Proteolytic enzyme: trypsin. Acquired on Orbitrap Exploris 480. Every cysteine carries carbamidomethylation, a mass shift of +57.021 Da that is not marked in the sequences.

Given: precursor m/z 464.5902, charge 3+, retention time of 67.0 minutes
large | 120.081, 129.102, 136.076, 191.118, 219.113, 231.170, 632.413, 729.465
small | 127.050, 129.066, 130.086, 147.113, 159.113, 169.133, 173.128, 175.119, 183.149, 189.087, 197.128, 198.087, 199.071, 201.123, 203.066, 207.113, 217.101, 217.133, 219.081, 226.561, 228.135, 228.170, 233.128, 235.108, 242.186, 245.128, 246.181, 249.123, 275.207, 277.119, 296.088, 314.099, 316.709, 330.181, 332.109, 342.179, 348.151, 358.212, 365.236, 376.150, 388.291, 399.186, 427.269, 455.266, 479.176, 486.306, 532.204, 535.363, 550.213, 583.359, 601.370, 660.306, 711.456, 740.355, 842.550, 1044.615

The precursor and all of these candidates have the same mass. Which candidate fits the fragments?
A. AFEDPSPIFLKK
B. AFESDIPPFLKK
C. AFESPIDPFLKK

Answer: B

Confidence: 0.99
Fragment annotation: 147.113 is y1 | 275.207 is y2 | 388.291 is y3 | 535.363 is y4 | 632.413 is y5 | 316.709 is y5^2+ | 729.465 is y6 | 365.236 is y6^2+ | 842.550 is y7 | 1044.615 is y9 | 219.113 is b2 | 348.151 is b3 | 550.213 is b5 | 129.102 is y1-H2O | 130.086 is y1-NH3 | 532.204 is b5-H2O | 191.118 is a2 | 203.066 is int(SD) | 217.133 is int(PF-CO) | 242.186 is int(LK) | 245.128 is int(PF) | 249.123 is int(FE-CO) | 277.119 is int(FE) | 314.099 is int(ESD-H2O) | 332.109 is int(ESD) | 342.179 is int(PPF) | 358.212 is int(PFL) | 455.266 is int(IPPF) | 479.176 is int(FESD) | 486.306 is int(PFLK) | 583.359 is int(PPFLK) | 120.081 is immonium F